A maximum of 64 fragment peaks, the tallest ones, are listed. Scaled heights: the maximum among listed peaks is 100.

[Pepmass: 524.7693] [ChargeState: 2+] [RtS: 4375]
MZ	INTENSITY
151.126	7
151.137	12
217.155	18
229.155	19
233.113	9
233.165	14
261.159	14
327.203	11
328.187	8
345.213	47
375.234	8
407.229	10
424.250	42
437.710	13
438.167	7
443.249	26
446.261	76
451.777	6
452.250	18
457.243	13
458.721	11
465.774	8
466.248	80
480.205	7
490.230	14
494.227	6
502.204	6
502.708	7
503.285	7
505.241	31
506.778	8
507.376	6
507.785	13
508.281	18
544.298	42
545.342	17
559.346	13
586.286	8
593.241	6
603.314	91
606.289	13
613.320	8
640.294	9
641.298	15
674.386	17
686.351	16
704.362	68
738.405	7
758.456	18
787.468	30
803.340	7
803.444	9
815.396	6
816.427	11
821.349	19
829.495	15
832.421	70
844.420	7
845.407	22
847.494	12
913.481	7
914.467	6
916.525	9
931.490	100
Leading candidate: SVFGNTPLDV (prob. 0.90)
Modifications: none
Elemental formula: C47H73N11O16
Precursor error: +0.4 ppm
Intensity explained: 13%
Cleavages seen: 3 of 9
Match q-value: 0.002
Protein: Tricarboxylate transport protein, mitochondrial (SLC25A1, P53007)
Position in protein: 234-243
Organism: Homo sapiens
Measured neutral mass: 1047.524 Da
Order not fixed by the main ion series: S1-N5, P7-L8, D9-V10
Identified fragments: 233.113 is y2; 328.187 is y3-H2O; 443.249 is y4; 505.241 is b5; 544.298 is y5; 606.289 is b6; 816.427 is b8; 844.420 is y8-H2O; 845.407 is y8-NH3
Another precursor seems to contribute: VFDQLTQVV/2 at m/z 524.79, with 217.155 is y2; 345.213 is y3; 446.261 is y4; 490.230 is b4; 559.346 is y5; 603.314 is b5; 704.362 is b6; 832.421 is b7; 931.490 is b8

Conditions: The sample under study is from Homo sapiens. Experimental condition: material: CD34-enriched hematopoietic progenitor cells from mobilized blood; clinical group: benign (no hematological malignancy); extract: HLA class I peptides (W6/32 immunoaffinity); method: nano-LC-MS/MS, Orbitrap Fusion Lumos, CID, positive. Protease treatment was omitted before the peptides were measured. Fragmentation was carried out by CID.